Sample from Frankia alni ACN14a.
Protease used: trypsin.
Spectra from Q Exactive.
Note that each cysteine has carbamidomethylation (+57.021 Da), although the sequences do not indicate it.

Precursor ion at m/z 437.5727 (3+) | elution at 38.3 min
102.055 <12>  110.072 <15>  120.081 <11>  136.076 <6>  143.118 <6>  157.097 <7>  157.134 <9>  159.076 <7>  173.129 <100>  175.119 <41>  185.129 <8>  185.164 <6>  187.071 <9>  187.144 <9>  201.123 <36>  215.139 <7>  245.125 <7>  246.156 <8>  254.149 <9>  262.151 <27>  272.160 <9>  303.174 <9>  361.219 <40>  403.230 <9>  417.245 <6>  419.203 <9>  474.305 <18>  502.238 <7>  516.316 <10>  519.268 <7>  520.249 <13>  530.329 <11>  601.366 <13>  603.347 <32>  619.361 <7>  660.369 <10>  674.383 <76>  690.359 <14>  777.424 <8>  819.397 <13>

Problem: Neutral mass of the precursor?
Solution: 1309.696 Da [(m/z − 1.00728) × 3].

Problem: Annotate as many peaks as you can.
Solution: 175.119 = y1+ +R, 262.151 = y2+ +S, 361.219 = y3+ +V, 474.305 = y4+ +L, 603.347 = y5+ +E, 660.369 = y6+ +G, 187.071 = b2+ +EG, 245.125 = y2-NH3+, 520.249 = b5-H2O+, 690.359 = b7-H2O+, 819.397 = b8-H2O+, 102.055 = a1+, 159.076 = a2+, 272.160 = a3+, 187.144 = internal TI-CO, 215.139 = internal TI, 110.072 = Imm-H

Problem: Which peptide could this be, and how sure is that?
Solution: EGIHTIGELVSR
Probability correct: 99%
Next best: nothing close